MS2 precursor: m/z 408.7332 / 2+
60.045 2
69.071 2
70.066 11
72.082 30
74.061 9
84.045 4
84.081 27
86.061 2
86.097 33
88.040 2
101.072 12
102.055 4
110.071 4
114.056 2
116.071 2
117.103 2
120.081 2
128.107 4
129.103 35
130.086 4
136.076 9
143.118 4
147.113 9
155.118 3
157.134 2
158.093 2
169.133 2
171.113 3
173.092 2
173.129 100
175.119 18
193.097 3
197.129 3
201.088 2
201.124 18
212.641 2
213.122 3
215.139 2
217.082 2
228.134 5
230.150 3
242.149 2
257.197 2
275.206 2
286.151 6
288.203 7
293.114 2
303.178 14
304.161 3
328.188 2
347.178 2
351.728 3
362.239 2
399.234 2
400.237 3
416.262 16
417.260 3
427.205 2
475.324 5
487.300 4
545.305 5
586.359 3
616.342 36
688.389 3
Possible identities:
#1 TVAELQR, 99%
Monoisotopic mass: 815.4501 Da
Mass error: +2.1 ppm
Bonds covered: 5 of 6
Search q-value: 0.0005
Source protein: Smoothelin-like protein 2 (Smtnl2, Q8CI12)
Protein positions: 59-65
Protein's organism: Mus musculus
Neutral mass: 815.452 Da
Residues the ladder does not order: T1-V2
Peaks accounted for:
60.045 2 ?
69.071 2 ?
70.066 11 ?
72.082 30 immonium V
74.061 9 a1
84.045 4 immonium E-H2O
84.081 27 ?
86.061 2 ?
86.097 33 immonium L/I
88.040 2 ?
101.072 12 immonium Q
102.055 4 immonium E
110.071 4 ?
114.056 2 ?
116.071 2 ?
117.103 2 ?
120.081 2 ?
128.107 4 ?
129.103 35 ?
130.086 4 ?
136.076 9 ?
143.118 4 VA-CO internal
147.113 9 ?
155.118 3 ?
157.134 2 ?
158.093 2 y1-NH3
169.133 2 ?
171.113 3 VA internal
173.092 2 AE-CO internal
173.129 100 a2
175.119 18 y1
193.097 3 ?
197.129 3 ?
201.088 2 AE internal
201.124 18 b2
212.641 2 ?
213.122 3 ?
215.139 2 ?
217.082 2 ?
228.134 5 ?
230.150 3 ?
242.149 2 LQ internal
257.197 2 ?
275.206 2 ?
286.151 6 y2-NH3
288.203 7 ?
293.114 2 ?
303.178 14 y2
304.161 3 ?
328.188 2 ?
347.178 2 ?
351.728 3 ?
362.239 2 ?
399.234 2 y3-NH3
400.237 3 ?
416.262 16 y3
417.260 3 ?
427.205 2 ?
475.324 5 ?
487.300 4 ?
545.305 5 y4
586.359 3 ?
616.342 36 y5
688.389 3 ?

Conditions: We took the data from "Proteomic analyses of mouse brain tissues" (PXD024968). In terms of species, the sample is from Mus musculus. Proteins were subjected to digestion with trypsin. The mass spectrometer used was Q Exactive HF, with HCD as the fragmentation method.